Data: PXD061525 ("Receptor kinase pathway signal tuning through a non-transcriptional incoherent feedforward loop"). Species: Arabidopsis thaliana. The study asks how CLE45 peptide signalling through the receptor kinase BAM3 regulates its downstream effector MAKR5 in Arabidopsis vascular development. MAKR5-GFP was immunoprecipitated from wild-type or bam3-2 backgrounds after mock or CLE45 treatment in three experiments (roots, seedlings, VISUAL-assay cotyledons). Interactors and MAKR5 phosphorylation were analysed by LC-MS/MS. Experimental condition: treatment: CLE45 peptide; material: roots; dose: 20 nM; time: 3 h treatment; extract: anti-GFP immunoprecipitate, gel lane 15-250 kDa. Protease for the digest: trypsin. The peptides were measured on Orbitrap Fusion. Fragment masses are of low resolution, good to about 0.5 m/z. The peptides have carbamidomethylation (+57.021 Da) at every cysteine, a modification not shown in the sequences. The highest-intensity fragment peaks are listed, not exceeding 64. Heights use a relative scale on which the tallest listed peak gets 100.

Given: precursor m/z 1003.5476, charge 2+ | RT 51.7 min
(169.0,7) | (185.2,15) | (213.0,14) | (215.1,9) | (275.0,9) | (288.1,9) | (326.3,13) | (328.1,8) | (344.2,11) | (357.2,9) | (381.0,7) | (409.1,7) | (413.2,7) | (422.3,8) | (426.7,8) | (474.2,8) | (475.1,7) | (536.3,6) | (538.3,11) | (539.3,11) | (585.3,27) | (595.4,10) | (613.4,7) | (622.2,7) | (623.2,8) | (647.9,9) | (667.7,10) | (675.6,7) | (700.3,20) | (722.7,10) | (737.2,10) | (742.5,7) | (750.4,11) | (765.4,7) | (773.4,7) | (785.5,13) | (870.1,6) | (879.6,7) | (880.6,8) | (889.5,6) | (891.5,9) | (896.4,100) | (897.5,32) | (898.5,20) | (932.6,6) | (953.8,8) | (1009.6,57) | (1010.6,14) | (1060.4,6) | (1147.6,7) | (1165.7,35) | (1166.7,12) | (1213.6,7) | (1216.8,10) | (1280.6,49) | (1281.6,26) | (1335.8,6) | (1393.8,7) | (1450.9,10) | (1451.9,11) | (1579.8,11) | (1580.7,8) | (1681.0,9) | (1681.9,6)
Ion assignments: 185.2 a2, 213.0 b2, 326.3 b3, 422.3 y3, 538.3 b5-H2O, 585.3 y4, 595.4 b6-H2O, 613.4 b6, 700.3 y5, 879.6 y7-NH3, 880.6 b9-H2O, 896.4 y7, 897.5 y7 M+1, 898.5 b9, 1009.6 y8, 1010.6 y8 M+1, 1147.6 y10-H2O, 1165.7 y10, 1166.7 y10 M+1, 1280.6 y11, 1281.6 y11 M+1, 1450.9 y13, 1451.9 y13 M+1, 1579.8 y14, 1580.7 y14 M+1, 1681.0 y15, 1681.9 y15 M+1
What it could be:
1) VILTEGIDGVLPVDYFQK | 99%
Modifications: none; Formula: C94H148N20O28; Calculated monoisotopic mass: 2005.0772 Da; Measured neutral mass: 2005.081 Da; Order not fixed by the main ion series: V1-I2, P12-V13, F16-K18